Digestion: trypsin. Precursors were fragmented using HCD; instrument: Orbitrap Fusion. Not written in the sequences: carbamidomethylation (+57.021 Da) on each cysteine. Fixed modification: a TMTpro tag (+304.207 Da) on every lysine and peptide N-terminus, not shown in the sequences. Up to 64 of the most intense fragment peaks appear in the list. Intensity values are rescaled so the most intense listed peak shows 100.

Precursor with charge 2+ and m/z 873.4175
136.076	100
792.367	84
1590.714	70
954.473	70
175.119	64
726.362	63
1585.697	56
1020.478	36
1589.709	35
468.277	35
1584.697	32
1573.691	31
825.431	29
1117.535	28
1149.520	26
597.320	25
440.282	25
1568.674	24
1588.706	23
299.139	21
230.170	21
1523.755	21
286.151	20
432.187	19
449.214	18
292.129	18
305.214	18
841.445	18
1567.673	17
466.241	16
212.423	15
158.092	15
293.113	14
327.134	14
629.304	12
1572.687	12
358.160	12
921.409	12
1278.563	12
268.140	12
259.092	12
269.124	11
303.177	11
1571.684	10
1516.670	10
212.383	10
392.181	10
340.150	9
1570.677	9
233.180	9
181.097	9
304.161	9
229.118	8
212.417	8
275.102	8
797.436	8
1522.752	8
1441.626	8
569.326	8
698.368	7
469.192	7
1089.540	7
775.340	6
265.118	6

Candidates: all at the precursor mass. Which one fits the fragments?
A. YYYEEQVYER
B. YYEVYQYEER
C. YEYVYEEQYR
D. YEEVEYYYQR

(D)
b and y ions that find a matching peak: 4 for A, 4 for B, 6 for C and 15 for D.

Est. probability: 99%
Peak annotations:
136.076 → imm. Y
158.092 → y1-NH3
175.119 → y1
229.118 → EV internal
259.092 → EE internal
265.118 → EY-CO internal
275.102 → EY-H2O internal
286.151 → y2-NH3
292.129 → YQ internal
293.113 → EY internal
299.139 → YY-CO internal
303.177 → y2
305.214 → cleaved tag
327.134 → YY internal
340.150 → EEV-H2O internal
358.160 → EEV internal
392.181 → VEY internal
440.282 → a1
449.214 → y3-NH3
466.241 → y3
468.277 → b1
569.326 → a2
597.320 → b2
629.304 → y4
698.368 → a3
726.362 → b3
775.340 → y5-NH3
792.367 → y5
797.436 → a4
825.431 → b4
921.409 → y6
954.473 → b5
1020.478 → y7
1089.540 → a6
1117.535 → b6
1149.520 → y8
1278.563 → y9